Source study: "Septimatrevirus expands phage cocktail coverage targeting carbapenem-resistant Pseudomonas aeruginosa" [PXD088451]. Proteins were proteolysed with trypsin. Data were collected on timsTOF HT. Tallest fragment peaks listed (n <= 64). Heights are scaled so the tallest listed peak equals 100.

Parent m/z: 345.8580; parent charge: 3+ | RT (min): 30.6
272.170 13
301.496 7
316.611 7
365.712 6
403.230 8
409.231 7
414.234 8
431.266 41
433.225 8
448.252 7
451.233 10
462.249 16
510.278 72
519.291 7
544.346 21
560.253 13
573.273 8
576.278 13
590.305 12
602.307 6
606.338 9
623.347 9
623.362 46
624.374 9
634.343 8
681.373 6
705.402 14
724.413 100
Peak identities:
- 724.413: y6
- 510.278: y4
- 623.362: y5
- 272.170: y2
- 606.338: y5-17
- 409.231: y3
Peptide call: VDPTLTHPR, confident, 99%
Molecular formula: C45H74N14O14 | Theoretical neutral mass: 1034.5509 Da | Precursor error: +1.2 ppm | Bond coverage: 5 of 8 | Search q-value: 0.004 | Observed mass: 1034.552 Da | Order not shown by the fragments: V1-P3, P8-R9